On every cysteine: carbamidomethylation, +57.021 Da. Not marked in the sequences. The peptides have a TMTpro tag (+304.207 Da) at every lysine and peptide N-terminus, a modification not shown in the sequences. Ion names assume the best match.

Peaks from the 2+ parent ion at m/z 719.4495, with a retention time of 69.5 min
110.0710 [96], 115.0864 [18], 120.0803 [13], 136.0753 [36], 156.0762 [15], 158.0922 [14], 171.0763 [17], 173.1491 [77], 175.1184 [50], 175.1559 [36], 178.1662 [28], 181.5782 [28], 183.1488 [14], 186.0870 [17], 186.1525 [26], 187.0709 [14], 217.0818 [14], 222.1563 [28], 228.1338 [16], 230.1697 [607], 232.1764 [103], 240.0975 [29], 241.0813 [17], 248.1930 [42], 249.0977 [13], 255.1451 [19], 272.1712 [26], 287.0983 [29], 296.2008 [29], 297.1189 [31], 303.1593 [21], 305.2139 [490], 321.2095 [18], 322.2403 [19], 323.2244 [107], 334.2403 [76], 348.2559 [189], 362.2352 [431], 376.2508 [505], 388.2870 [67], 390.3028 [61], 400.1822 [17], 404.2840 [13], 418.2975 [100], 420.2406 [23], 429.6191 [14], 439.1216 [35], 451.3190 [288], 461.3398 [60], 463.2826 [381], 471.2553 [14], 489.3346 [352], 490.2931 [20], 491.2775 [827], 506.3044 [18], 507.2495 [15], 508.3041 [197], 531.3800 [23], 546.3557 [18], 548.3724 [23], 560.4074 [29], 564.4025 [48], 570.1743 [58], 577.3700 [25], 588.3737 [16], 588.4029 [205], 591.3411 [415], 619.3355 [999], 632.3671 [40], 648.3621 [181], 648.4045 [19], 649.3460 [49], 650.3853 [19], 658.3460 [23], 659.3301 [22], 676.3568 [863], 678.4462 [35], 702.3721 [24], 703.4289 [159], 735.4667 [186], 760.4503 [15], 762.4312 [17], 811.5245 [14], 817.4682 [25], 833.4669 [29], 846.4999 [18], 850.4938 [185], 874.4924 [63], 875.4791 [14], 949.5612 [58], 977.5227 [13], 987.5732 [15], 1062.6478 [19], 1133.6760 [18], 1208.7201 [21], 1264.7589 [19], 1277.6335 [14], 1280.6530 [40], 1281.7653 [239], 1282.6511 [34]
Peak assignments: 451.3190: y(1) +K; 564.4025: y(2) +L; 678.4462: y(3) +N; 735.4667: y(4) +G; 850.4938: y(5) +D; 949.5612: y(6) +V; 1062.6478: y(7) +I; 376.2508: b(1) +A; 489.3346: b(2) +I; 588.4029: b(3) +V; 703.4289: b(4) +D; 760.4503: b(5) +G; 874.4924: b(6) +N; 987.5732: b(7) +L; 833.4669: y(5)-NH3; 348.2559: a(1); 461.3398: a(2); 560.4074: a(3); 846.4999: a(6); 287.0983: int DGN; 400.1822: int DGNL; 305.2139: cleaved tag
Top hit: AIVDGNLK [confident, 99%]
Formula: C52[13C]14H114N12[15N]4O18
Theoretical neutral mass: 1436.8848 Da
Mass error: -0.3 ppm
Cleavages seen: 7 of 7
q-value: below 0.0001
Order not fixed by the main ion series: none

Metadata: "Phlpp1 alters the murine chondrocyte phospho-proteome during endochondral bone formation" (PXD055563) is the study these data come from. The sample originates from Mus musculus. Sample details: material: chondrocytes; extract: total protein (unenriched); fraction: 09. The proteins underwent trypsin digestion. The mass spectrometer used for acquisition was Orbitrap Fusion Lumos.